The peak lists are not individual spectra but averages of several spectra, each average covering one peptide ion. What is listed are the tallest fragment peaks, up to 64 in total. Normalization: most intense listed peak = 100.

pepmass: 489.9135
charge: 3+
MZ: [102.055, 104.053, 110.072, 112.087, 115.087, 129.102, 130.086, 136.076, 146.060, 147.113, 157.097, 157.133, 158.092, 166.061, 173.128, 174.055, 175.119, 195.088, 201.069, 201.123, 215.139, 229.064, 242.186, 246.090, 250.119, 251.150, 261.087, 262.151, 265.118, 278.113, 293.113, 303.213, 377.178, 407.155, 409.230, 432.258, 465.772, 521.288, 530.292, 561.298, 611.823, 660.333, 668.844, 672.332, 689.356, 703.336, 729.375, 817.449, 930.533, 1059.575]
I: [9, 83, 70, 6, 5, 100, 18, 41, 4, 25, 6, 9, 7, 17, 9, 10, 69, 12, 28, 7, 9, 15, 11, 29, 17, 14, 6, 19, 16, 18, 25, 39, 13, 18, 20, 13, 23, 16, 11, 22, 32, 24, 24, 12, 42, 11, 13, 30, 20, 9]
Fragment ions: 104.053 = M immonium, 175.119 = y1, 689.356 = y5, 136.076 = Y immonium, 303.213 = y2, 611.823 = y9^2, 817.449 = y6, 246.090 = b2, 293.113 = internal-YE, 660.333 = y10-NH3^2, 668.844 = y10^2, 465.772 = y7^2, 561.298 = y4, 930.533 = y7, 409.230 = y6^2, 278.113 = internal-NY, 407.155 = internal-NYE, 250.119 = internal-NY-CO, 265.118 = internal-YE-CO, 521.288 = y8-H2O^2, 229.064 = b2-NH3, 432.258 = y3, 672.332 = y5-NH3, 242.186 = internal-IK, 530.292 = y8^2, 102.055 = E immonium, 1059.575 = y8, 158.092 = y1-NH3, 112.087 = R-NH3 immonium
Possible peptides:
- MNYEIKQEEKR 0.99
Mods: none; Theoretical neutral mass: 1466.7188 Da; Intensity explained: 63%; Protein: DNA gyrase inhibitor (sbmC, P33012); Protein's organism: Escherichia coli

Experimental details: Source species: Escherichia coli. Fragmented by HCD.